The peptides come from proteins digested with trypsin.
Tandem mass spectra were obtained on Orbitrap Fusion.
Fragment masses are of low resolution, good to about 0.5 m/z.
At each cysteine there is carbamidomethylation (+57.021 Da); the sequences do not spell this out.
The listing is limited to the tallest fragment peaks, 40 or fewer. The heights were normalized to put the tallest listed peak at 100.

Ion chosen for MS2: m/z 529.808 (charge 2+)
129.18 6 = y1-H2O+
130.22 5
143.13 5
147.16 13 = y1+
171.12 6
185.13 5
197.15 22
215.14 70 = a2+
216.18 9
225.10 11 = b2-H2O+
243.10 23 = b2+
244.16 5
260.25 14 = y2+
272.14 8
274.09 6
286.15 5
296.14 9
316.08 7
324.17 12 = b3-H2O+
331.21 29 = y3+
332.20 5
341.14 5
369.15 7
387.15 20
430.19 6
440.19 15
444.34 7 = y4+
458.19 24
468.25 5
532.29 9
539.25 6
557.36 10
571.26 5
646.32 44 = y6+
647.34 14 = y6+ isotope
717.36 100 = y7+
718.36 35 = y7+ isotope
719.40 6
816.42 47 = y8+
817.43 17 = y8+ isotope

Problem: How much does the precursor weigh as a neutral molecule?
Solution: First m/z − 1.00728, then × 2: 1057.601 Da.

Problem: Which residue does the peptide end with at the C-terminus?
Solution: Residue: lysine (K).

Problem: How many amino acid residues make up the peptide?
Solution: It has 10 residues.

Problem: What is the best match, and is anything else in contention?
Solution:
* ELVADSIAIK - near certain, 99%

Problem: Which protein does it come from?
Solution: HesA (hesA, Q9KJL3), residues 251 to 260.

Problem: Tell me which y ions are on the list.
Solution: y1, y2, y3, y4, y6, y7 and y8.